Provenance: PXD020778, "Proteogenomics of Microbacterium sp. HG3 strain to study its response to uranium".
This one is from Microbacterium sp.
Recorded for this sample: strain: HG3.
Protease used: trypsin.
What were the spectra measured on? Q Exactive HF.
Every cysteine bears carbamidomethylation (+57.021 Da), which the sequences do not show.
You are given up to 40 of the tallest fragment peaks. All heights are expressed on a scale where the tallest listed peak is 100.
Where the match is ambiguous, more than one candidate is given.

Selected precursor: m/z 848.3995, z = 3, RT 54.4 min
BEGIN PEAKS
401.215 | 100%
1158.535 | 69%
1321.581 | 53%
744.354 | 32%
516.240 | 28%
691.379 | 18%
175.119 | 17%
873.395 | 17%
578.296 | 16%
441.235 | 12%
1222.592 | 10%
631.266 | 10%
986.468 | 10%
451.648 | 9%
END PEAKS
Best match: RFHHISTDEVYGDLELDDPER
ID confidence: secure, 99%
Calculated mass: 2542.1724 Da
Error: +1.7 ppm
Intensity explained: 98%
Order not fixed by the main ion series: R1-H3, S6-V10, G12-D13, P19-E20
Assignments: 175.119 y1+; 401.215 y3+; 516.240 y4+; 631.266 y5+; 744.354 y6+; 873.395 y7+; 986.468 y8+; 1158.535 y10+; 1321.581 y11+; 441.235 b3+; 578.296 b4+; 691.379 b5+; 1222.592 b10+